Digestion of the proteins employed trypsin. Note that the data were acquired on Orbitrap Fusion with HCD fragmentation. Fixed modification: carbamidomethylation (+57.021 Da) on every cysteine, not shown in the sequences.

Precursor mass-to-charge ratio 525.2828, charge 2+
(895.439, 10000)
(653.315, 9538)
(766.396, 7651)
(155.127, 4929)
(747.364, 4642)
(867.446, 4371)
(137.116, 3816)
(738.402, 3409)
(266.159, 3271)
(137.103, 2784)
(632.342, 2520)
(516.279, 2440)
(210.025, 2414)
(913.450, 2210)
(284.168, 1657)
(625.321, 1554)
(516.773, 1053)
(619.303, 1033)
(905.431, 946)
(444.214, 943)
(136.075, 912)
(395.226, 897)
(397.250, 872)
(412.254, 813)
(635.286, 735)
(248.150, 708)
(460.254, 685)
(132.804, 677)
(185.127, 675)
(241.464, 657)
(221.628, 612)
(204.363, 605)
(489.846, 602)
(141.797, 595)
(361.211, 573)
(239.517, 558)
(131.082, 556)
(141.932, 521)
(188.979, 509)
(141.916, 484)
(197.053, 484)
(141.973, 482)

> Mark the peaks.
- y1 +K[Label:13C(6)15N(2)], 155.127
- y2 +E, 284.168
- y3 +L, 397.250
- b3 +R[Label:13C(6)15N(4)]VE, 395.226
- b5 +EE, 653.315
- b6 +L, 766.396
- b7 +E, 895.439
- y1-H2O, 137.116
- y2-H2O, 266.159
- a5, 625.321
- a6, 738.402
- a7, 867.446
- prec-H2O^2, 516.279
- prec-NH3^2, 516.773

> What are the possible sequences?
{"R[Label:13C(6)15N(4)]VEEELEK[Label:13C(6)15N(2)]": "98%"}

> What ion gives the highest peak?
The signal at m/z 895.439 is annotated b7: the first 7 residues (RVEEELE), charge 1+.

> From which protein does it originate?
Arginine and glutamate-rich protein 1 (ARGLU1, Q9NWB6), residues 141 to 148.